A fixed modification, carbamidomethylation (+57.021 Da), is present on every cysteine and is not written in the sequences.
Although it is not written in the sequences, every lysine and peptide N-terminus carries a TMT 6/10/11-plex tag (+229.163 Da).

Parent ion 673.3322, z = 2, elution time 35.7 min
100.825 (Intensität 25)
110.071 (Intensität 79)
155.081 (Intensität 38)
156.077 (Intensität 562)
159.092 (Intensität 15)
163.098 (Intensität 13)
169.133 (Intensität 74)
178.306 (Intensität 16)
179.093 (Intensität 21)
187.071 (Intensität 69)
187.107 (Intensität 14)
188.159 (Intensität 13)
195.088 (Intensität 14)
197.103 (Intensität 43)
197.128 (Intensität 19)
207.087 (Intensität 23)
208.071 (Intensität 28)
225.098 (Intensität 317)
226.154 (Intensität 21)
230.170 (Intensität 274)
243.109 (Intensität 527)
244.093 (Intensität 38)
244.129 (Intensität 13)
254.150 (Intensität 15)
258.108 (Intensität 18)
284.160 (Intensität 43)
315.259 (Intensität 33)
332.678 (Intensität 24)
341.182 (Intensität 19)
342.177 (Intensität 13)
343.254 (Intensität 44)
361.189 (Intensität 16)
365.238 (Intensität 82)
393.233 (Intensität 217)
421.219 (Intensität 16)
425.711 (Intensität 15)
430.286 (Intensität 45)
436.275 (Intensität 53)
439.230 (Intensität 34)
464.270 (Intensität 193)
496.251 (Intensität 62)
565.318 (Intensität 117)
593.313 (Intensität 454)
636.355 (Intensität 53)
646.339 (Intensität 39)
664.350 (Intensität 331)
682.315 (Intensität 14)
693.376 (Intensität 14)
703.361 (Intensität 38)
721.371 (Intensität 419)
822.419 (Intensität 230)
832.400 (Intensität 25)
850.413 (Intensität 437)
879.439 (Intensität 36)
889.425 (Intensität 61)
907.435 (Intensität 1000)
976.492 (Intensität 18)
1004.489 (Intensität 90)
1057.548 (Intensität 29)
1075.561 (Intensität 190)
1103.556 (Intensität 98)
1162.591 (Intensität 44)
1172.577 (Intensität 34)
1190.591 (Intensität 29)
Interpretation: YAEAGEGPVSH (99%)
Mods: only the fixed ones
Backbone bonds with an ion: 10 of 10
Measured neutral mass: 1344.650 Da
Order taken from the database: none
Peak assignments: b7 = 907.435, y1 = 156.077, y2 = 243.109, b3 = 593.313, b6 = 850.413, b5 = 721.371, b4 = 664.350, y2-H2O = 225.098, whole tag = 230.170, a6 = 822.419, b1 = 393.233, b2 = 464.270, a9 = 1075.561, a3 = 565.318, b9 = 1103.556, b8 = 1004.489, a1 = 365.238, Imm-H = 110.071, int. PV-CO = 169.133, int. GE = 187.071, y5 = 496.251, b7-H2O = 889.425, a4 = 636.355, a2 = 436.275, a10 = 1162.591, int. PVS = 284.160, b4-H2O = 646.339, b5-H2O = 703.361, int. GEG = 244.093, int. GP = 155.081, a7 = 879.439, b10-H2O = 1172.577, y4 = 439.230, b10 = 1190.591, b6-H2O = 832.400, int. PV = 197.128, int. GPVS = 341.182, int. EAG = 258.108, a8 = 976.492, y4-H2O = 421.219, int. GPV = 254.150, y7 = 682.315, a5 = 693.376, int. VS = 187.107, y3 = 342.177

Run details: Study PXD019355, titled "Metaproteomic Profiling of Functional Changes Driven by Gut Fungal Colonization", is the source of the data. The sample is from Mus musculus. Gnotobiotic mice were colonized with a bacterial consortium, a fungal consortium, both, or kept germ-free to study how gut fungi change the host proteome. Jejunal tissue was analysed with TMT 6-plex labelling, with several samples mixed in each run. Recorded for this sample: material: jejunal tissue. Peptides were produced with trypsin as the protease. The mass spectrometer used was Orbitrap Fusion Lumos, with HCD as the fragmentation method.